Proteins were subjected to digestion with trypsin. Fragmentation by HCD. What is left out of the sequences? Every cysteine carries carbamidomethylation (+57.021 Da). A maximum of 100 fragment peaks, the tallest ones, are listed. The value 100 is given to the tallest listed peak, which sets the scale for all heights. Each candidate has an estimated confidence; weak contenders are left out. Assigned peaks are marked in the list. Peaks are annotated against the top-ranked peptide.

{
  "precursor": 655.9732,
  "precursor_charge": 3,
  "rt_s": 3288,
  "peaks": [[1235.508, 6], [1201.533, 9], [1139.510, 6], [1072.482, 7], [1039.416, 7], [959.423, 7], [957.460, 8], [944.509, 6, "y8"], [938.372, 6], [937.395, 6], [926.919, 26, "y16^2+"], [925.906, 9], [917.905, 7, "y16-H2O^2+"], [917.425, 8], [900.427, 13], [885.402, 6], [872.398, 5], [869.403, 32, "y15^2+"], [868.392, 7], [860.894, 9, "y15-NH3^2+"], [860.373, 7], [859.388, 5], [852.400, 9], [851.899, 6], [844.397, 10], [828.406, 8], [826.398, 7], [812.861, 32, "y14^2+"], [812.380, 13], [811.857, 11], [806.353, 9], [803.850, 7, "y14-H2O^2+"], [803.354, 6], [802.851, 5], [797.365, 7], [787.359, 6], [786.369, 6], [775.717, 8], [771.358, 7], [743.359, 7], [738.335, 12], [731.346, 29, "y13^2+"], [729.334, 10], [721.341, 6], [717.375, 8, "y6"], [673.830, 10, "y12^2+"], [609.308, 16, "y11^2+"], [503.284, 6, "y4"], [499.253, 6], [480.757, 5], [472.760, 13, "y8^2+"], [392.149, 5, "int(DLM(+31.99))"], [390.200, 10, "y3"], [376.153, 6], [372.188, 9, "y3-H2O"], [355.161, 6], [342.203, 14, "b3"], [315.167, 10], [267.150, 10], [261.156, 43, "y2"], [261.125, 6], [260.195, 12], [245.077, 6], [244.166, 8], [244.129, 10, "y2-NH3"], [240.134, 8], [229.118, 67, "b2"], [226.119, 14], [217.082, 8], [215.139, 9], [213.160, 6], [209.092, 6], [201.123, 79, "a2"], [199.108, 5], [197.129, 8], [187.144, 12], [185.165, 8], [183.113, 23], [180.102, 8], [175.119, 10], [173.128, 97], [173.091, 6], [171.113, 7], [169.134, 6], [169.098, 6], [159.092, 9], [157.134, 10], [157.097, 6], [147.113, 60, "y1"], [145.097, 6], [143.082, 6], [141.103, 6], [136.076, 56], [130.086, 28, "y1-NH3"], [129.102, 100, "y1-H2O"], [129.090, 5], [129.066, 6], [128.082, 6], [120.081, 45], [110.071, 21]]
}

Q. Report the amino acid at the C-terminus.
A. K = lysine.

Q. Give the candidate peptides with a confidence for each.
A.
#1 LDLM(+31.99)DEGTDARDVLENK, 90%

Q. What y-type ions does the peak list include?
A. y1, y2, y3, y4, y6, y8, y11, y12, y13, y14, y15 and y16.

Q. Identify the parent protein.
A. Dynamin-2 (DNM2, P50570, Homo sapiens), residues 207 to 223 (other genes whose proteins hold it: 5).